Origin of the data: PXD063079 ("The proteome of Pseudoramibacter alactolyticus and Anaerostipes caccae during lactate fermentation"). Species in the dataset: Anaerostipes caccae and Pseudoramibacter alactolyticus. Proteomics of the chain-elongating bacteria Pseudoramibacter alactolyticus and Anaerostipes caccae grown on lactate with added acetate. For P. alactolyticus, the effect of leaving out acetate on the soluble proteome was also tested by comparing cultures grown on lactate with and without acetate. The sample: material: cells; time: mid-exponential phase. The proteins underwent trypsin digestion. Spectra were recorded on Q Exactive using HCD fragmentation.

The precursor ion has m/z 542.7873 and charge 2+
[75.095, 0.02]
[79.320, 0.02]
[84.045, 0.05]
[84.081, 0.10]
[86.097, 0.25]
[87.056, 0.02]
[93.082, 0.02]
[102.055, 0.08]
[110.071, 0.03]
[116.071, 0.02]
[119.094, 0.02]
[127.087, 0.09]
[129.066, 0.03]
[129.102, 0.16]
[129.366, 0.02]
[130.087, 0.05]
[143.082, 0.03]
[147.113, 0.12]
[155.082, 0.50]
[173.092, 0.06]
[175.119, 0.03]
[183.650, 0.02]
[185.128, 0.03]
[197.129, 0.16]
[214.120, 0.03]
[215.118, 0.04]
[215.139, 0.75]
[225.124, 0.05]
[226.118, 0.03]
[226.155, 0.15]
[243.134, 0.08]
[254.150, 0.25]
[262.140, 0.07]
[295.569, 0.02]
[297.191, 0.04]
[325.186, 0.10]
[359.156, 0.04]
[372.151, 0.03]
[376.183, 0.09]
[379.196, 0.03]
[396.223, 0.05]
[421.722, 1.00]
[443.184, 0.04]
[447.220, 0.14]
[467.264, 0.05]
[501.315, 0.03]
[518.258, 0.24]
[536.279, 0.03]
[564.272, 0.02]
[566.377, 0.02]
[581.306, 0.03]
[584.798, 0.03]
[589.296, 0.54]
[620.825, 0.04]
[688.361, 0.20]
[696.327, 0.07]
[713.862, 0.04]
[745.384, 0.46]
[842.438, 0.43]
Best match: ELPGVAAANDK
Confidence in the match: 0.99
PTMs: none
Elemental formula: C46H77N13O17
Matched intensity: 85%
Source protein: Phosphoglycerate kinase (pgk, B0MGD2)
Species: Anaerostipes caccae
Measured neutral mass: 1083.560 Da
Fragment assignments: 84.045: imm(E-H2O); 84.081: imm(K-NH3); 86.097: imm(L/I); 87.056: imm(N); 102.055: a1; 127.087: internal-PG-CO; 129.102: y1-H2O; 130.087: y1-NH3; 143.082: internal-AA; 147.113: y1; 155.082: internal-PG; 214.120: internal-AAA; 215.139: a2; 225.124: b2-H2O; 243.134: b2; 254.150: internal-PGV; 262.140: y2; 325.186: internal-PGVA; 359.156: y3-NH3; 372.151: internal-AAND; 376.183: y3; 379.196: b4-H2O; 396.223: internal-PGVAA; 421.722: y9²⁺; 447.220: y4; 467.264: internal-PGVAAA; 518.258: y5; 589.296: y6; 688.361: y7; 745.384: y8; 842.438: y9